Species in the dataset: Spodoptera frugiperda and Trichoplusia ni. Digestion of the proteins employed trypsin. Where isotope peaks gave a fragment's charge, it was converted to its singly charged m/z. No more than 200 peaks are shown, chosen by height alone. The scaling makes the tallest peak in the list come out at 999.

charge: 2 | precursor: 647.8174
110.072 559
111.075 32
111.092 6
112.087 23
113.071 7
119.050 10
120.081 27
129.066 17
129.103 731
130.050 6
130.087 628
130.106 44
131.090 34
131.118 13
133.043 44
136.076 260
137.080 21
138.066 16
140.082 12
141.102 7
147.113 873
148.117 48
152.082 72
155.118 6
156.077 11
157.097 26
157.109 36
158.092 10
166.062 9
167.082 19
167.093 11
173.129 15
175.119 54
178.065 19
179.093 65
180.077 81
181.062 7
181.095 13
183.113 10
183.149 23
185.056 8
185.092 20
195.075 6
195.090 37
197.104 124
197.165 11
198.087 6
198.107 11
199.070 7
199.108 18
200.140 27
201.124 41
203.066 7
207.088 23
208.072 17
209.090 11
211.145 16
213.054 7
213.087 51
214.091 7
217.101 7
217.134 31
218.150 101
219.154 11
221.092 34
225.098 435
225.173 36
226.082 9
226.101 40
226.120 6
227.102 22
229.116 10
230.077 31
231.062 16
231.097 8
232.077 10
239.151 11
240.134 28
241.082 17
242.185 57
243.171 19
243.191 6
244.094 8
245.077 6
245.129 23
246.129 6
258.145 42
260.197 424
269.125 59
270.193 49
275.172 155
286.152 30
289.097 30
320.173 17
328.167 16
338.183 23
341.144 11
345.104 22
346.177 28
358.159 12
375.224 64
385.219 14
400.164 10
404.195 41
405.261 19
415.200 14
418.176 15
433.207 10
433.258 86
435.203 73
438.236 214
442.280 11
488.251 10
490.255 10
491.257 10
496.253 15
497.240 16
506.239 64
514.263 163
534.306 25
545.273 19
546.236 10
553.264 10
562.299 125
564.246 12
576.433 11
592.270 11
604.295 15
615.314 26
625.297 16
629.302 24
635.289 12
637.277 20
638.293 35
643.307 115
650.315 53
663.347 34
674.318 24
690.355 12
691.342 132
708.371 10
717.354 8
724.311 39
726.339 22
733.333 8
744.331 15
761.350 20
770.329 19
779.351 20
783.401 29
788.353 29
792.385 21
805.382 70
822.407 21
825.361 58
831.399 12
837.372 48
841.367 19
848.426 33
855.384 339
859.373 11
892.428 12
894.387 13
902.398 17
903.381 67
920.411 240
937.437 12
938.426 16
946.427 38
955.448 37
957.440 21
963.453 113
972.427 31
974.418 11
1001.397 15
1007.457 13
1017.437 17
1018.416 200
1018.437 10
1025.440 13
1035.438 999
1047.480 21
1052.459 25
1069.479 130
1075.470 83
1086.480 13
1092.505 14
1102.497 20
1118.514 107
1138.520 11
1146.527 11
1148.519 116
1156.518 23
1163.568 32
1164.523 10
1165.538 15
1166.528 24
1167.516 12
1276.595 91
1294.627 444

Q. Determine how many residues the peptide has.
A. 10 residues long.

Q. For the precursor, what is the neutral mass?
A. 1293.620 Da, the result of (m/z minus 1.00728) times 2.

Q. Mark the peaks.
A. 112.087 (immonium R-NH3), 129.103 (y1-H2O), 130.087 (y1-NH3), 130.106 (y1-H2O 13C), 131.090 (y1-NH3 13C), 136.076 (immonium Y), 137.080 (immonium Y 13C), 147.113 (y1), 148.117 (y1 13C), 201.124 (DL-CO internal), 203.066 (DD-CO internal), 226.082 (EN-H2O internal), 229.116 (DL internal), 230.077 (ND internal), 231.062 (DD internal), 242.185 (y2-H2O), 243.171 (y2-NH3), 243.191 (y2-H2O 13C), 244.094 (EN internal), 260.197 (y2), 270.193 (b2), 345.104 (NDD internal), 346.177 (b5 2+), 375.224 (y3), 405.261 (a3), 433.258 (b3), 490.255 (y4), 534.306 (a4), 545.273 (b4-NH3), 562.299 (b4), 604.295 (y5), 663.347 (a5), 674.318 (b5-NH3), 691.342 (b5), 733.333 (y6), 788.353 (b6-NH3), 805.382 (b6), 902.398 (b7-H2O), 903.381 (b7-NH3), 920.411 (b7), 1017.437 (b8-H2O), 1018.416 (b8-NH3), 1018.437 (b8-H2O 13C), 1025.440 (y8), 1035.438 (b8), 1138.520 (y9), 1148.519 (b9), 1294.627 (p)

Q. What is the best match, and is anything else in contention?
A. RLYEENDDLK - 99%

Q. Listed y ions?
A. y1, y2, y3, y4, y5, y6, y8 and y9.

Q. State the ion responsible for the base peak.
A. m/z: 1035.438 | Ion: b8 | Description: the first 8 residues (RLYEENDD), charge 1+